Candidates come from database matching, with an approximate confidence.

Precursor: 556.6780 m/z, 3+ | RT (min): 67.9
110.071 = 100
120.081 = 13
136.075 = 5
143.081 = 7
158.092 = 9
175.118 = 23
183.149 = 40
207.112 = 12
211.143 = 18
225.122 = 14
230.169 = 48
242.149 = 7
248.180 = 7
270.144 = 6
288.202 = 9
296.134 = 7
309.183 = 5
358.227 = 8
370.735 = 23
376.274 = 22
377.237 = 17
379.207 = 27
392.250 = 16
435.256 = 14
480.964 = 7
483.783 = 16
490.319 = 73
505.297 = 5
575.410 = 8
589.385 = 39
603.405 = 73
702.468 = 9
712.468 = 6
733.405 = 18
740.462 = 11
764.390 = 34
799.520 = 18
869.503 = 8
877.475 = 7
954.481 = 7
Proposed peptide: [+229.1629]-FLLHEPIVNK[+229.1629]
Confidence: very strong, 99%
Modified residues: a TMT 6/10/11-plex tag on the N-terminus and a TMT 6/10/11-plex tag on K10
Formula: C74[13C]8H132N16[15N]2O18
Mass error: -3.3 ppm
Intensity explained: 70%
Bonds covered: 8 of 9
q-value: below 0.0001
Protein: Pescadillo homolog (Pes1, Q9EQ61)
Position in protein: 72-81
Precursor neutral mass: 1667.012 Da
Order not fixed by the main ion series: V8-N9
Peak annotations: 376.274 = y1+, 589.385 = y3+, 702.468 = y4+, 799.520 = y5+, 377.237 = b1+, 490.319 = b2+, 603.405 = b3+, 740.462 = b4+, 370.735 = b4++, 869.503 = b5+, 435.256 = b5++, 483.783 = b6++, 575.410 = a3+, 712.468 = a4+, 183.149 = int. PI-CO, 211.143 = int. PI, 110.071 = immonium H, 120.081 = immonium F, 230.169 = intact tag

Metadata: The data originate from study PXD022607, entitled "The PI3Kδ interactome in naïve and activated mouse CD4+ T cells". The sample originates from Mus musculus. Conditions of this sample: material: CD4+ T cell blasts; extract: streptavidin affinity purification; mixed: p110δ-AviTag vs control pull-down, unstimulated vs TCR-stimulated. Proteolysis: trypsin. Which instrument and fragmentation? Q Exactive Plus and HCD.